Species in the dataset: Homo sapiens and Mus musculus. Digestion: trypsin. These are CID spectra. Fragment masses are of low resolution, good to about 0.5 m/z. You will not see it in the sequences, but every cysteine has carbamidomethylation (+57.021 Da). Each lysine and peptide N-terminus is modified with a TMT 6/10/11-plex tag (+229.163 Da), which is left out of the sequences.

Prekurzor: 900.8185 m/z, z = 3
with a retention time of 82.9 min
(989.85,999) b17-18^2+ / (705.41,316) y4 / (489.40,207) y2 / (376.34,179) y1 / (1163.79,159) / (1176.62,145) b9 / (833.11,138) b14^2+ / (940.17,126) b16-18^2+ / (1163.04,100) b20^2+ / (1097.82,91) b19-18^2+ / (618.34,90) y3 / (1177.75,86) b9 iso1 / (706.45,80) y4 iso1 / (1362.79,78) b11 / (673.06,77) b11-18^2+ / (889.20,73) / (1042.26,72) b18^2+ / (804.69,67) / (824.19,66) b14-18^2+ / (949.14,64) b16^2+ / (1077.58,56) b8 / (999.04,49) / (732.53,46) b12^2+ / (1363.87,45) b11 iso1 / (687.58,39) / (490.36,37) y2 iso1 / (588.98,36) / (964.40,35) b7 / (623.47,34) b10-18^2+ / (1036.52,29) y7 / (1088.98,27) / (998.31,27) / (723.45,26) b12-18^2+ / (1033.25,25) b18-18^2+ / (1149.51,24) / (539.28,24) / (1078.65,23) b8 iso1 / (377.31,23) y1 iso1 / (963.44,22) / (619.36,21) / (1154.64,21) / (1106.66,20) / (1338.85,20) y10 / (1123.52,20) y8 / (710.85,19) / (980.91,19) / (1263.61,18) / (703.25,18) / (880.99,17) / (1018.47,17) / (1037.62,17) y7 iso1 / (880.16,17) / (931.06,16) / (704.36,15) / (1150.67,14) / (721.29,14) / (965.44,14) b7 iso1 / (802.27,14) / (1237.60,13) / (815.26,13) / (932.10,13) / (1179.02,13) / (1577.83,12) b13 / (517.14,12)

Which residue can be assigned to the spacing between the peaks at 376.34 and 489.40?
Gap of 113.06 observed, consistent with residue mass 113.08 for leucine or isoleucine (L/I).

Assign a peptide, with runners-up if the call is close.
MLGGNDFLVSVTNSMTVSELK
Confidence: almost certain

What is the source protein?
Ubiquitin-like protein ISG15 (Isg15, Q64339, Mus musculus), residues 9 to 29.

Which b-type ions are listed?
b7, b8, b9, b11, b12, b13, b14, b16, b18 and b20.

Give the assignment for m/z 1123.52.
The signal at m/z 1123.52 is annotated y8: the last 8 residues (SMTVSELK), charge 1+.

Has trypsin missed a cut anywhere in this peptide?
None present.